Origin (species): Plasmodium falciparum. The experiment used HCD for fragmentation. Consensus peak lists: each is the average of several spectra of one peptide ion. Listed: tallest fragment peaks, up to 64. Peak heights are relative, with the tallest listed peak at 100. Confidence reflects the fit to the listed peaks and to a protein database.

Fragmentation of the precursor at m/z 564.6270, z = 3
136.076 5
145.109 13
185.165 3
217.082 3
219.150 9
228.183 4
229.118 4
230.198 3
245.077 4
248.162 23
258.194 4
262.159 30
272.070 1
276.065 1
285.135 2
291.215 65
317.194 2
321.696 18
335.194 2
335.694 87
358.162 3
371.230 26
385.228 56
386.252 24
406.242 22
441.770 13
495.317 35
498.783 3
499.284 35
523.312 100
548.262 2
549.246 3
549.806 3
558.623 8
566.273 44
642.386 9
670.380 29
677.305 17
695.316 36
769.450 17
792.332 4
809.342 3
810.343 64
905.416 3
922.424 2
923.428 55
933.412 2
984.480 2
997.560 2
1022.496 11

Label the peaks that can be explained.
y1 at 291.215 | y2 at 406.242 | y3 at 566.273 | y4 at 695.316 | y5 at 810.343 | y6 at 923.428 | y7 at 1022.496 | b1 at 258.194 | b2 at 386.252 | b3 at 523.312 | b3++ at 262.159 | b4 at 670.380 | b4++ at 335.694 | b5 at 769.450 | b5++ at 385.228 | b6++ at 441.770 | b7 at 997.560 | b7++ at 499.284 | y3-H2O at 548.262 | y3-NH3 at 549.246 | y4-H2O at 677.305 | y5-H2O at 792.332 | y6-H2O at 905.416 | a1 at 230.198 | a3 at 495.317 | a4 at 642.386 | p-H2O+++ at 558.623 | int DE-CO at 217.082 | int LD at 229.118 | int DE at 245.077 | int C[Carbamidomethyl]D at 276.065 | int HF at 285.135 | int LDE at 358.162 | intact tag at 145.109

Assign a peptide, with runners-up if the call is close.
1. [iTRAQ4plex]-IQHFVLDEC[Carbamidomethyl]DK[iTRAQ4plex], probability 0.99

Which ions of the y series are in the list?
y1, y2, y3, y4, y5, y6 and y7.

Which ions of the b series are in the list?
b1, b2, b3, b4, b5, b6 and b7.